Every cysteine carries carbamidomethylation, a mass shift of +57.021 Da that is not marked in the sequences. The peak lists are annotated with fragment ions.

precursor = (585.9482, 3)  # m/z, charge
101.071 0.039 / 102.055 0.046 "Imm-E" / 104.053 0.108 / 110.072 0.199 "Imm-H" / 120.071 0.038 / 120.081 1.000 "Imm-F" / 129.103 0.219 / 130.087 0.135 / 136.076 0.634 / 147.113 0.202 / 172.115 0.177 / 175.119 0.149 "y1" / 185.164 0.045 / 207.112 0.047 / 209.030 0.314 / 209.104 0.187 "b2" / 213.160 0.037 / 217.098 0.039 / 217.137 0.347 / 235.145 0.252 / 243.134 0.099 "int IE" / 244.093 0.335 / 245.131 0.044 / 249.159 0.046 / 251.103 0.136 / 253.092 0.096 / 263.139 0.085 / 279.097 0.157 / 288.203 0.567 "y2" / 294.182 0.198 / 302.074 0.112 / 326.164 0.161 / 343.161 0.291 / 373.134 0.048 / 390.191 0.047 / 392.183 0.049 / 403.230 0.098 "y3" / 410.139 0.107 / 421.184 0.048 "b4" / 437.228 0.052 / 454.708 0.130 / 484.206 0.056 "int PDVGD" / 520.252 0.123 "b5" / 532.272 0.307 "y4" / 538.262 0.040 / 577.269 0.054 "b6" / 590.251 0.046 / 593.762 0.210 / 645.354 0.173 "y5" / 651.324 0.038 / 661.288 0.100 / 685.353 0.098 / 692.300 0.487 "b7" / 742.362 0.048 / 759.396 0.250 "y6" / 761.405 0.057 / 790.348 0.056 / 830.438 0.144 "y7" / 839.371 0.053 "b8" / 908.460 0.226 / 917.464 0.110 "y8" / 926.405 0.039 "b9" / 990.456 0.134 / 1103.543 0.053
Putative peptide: HAPDVGDFSANIEDIR
Posterior probability: 99%
Modified residues: none; Mass error: +0.2 ppm; Intensity explained: 42%; Cleavages seen: 13 of 15; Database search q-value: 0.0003; Measured neutral mass: 1754.823 Da

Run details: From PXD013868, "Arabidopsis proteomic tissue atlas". Sample source (organism): Arabidopsis thaliana. Experimental condition: strain: Columbia-0; genotype: wild type. Digestion protease: trypsin. Spectra from Q Exactive HF, fragmentation method HCD.